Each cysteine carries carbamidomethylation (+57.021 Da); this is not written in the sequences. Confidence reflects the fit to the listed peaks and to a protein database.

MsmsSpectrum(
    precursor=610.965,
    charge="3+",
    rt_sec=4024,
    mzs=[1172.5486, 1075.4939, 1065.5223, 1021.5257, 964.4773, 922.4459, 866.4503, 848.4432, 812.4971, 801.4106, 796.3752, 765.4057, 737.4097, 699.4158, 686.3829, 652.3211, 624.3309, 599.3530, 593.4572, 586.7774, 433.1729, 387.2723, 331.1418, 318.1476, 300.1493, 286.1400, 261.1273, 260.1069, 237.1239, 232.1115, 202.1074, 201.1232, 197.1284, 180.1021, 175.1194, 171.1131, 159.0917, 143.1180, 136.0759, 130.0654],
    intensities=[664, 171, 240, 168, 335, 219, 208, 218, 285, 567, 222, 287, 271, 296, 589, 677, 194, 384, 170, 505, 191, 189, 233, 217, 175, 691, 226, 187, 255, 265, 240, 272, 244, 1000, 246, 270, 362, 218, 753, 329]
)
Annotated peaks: 136.0759: imm. Y, 197.1284: b2-CH4SO, 261.1273: b2, 318.1476: b3, 586.7774: y11++, 1075.4939: y10, 1172.5486: y11
Rank 1: IM[Oxidation]GLDLPSGGHLTHGFY (70%)

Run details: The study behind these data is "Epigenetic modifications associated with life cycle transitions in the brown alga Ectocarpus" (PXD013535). Sample origin: Ectocarpus siliculosus. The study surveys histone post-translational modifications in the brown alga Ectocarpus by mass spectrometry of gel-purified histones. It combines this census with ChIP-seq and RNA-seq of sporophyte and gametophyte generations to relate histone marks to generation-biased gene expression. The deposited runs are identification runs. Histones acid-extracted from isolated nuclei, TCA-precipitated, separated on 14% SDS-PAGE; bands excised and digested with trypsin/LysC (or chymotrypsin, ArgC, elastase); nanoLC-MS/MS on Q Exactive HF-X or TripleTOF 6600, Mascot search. Experimental condition: strain: Ec32; material: histones from isolated nuclei; extract: acid-extracted histones, SDS-PAGE gel band, protease digest. The proteins underwent trypsin digestion. Precursors were fragmented using HCD; instrument: Q Exactive HF-X.